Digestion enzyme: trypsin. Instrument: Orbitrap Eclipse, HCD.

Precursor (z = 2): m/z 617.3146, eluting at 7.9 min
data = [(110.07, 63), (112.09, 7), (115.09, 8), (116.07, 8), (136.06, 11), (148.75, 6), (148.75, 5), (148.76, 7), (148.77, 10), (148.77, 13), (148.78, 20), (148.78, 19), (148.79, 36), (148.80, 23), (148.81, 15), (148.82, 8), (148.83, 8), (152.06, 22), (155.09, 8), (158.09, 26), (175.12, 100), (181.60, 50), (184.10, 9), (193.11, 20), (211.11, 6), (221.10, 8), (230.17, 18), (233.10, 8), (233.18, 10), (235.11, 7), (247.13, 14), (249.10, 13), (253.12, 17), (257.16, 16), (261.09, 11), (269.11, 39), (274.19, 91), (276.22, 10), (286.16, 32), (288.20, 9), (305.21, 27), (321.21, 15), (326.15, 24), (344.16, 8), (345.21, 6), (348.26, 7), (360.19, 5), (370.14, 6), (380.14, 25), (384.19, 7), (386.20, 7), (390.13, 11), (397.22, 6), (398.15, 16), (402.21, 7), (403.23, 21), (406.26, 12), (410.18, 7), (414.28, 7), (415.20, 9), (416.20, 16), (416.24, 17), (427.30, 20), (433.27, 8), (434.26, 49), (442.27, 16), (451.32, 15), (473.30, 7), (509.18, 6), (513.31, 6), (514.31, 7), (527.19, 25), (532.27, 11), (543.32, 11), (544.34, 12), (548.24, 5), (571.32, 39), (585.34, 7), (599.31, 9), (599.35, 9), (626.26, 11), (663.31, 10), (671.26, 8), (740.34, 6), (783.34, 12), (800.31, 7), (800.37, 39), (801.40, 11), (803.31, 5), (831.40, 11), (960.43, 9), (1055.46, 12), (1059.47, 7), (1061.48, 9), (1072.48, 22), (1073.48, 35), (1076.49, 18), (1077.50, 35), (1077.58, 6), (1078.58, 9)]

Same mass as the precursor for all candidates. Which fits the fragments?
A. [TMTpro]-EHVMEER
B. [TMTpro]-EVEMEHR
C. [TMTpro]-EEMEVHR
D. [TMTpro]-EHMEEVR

Answer: D
Count the b and y ions that match: 5 for A, 3 for B, 3 for C and 11 for D.

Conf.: firm, 99%
Peaks accounted for: 175.12 is y1 | 274.19 is y2 | 110.07 is immonium H | 434.26 is b1 | 571.32 is b2 | 800.37 is y6 | 305.21 is whole tag | 158.09 is y1-NH3 | 527.19 is int HMEE | 380.14 is int HME-H2O | 403.23 is y3 | 398.15 is int HME | 416.20 is b4^2 | 257.16 is y2-NH3 | 783.34 is y6-NH3 | 406.26 is a1 | 543.32 is a2 | 390.13 is int MEE | 532.27 is y4 | 831.40 is b4 | 663.31 is y5 | 960.43 is b5 | 112.09 is immonium R-NH3 | 386.20 is y3-NH3